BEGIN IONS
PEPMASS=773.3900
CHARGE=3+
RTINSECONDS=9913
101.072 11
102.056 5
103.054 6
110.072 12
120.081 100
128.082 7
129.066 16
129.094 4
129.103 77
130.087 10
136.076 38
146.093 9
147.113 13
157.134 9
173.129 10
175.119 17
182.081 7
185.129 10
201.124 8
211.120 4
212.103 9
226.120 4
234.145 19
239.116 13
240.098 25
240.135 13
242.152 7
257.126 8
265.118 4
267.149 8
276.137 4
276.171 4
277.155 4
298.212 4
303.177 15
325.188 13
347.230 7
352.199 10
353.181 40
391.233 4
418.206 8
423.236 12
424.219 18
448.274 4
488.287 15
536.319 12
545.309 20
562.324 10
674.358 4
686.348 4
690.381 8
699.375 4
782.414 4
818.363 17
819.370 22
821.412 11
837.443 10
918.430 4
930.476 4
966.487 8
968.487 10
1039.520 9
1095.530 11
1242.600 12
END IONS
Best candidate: QQLALYTEKFEEFQNTLSK via the M+1 peak, probability 90%
PTMs: none; Theoretical neutral mass: 2316.1638 Da; Matched intensity: 66%; Backbone bonds with an ion: 11 of 18; Source protein: Alpha-taxilin (TXLNA, P40222); Location: 385-403; Protein's organism: Homo sapiens; Neutral mass: 2317.148 Da (M+1 peak); Residues the ladder does not order: L3-K9
Explained peaks: a1 = 101.072 | imm. E = 102.056 | imm. F = 120.081 | y1-H2O = 129.103 | y1-NH3 = 130.087 | imm. Y = 136.076 | y1 = 147.113 | int. LA-CO = 157.134 | int. LS-CO = 173.129 | int. LA = 185.129 | int. LS = 201.124 | y2 = 234.145 | b2-H2O = 239.116 | b2-NH3 = 240.098 | int. QL = 242.152 | b2 = 257.126 | int. YT = 265.118 | int. KF = 276.171 | int. LY = 277.155 | int. LAL = 298.212 | y3 = 347.230 | b3-H2O = 352.199 | b3-NH3 = 353.181 | b4-H2O = 423.236 | b4-NH3 = 424.219 | y4 = 448.274 | b5-H2O = 536.319 | y5 = 562.324 | y6 = 690.381 | b6-H2O = 699.375 | y7 = 837.443 | y8 = 966.487 | y9 = 1095.530 | y10 = 1242.600

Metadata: The sample originates from Homo sapiens. Digested with trypsin. Fragmentation was done with HCD.